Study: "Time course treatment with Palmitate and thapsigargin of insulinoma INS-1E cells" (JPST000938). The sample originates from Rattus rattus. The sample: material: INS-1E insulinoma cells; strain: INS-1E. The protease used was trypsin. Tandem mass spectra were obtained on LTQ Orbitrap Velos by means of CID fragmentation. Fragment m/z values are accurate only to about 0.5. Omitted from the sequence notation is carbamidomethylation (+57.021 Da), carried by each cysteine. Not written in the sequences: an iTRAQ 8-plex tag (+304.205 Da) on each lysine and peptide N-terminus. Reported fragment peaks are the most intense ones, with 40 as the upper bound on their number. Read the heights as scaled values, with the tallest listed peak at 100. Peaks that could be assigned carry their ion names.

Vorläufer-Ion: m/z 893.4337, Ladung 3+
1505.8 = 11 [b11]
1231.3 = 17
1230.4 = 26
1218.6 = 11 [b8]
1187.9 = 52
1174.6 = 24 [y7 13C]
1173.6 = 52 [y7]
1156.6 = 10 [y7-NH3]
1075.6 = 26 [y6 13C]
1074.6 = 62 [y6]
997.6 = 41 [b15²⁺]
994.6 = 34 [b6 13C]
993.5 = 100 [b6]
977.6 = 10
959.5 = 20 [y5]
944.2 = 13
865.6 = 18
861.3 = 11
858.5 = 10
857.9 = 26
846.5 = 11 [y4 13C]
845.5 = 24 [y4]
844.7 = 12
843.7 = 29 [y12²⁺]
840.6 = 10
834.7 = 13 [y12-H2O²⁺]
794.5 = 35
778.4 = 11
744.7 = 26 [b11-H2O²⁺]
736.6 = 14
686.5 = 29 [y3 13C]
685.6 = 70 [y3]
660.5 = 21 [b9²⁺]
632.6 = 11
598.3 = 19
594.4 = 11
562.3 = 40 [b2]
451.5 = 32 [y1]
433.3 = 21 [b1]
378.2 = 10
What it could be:
#1 QEP(+15.99)CSAPQTSVVDNCSFK: low
#2 QEPCSAP(+15.99)QTSVVDNCSFK: very low
Measured neutral mass: 2677.279 Da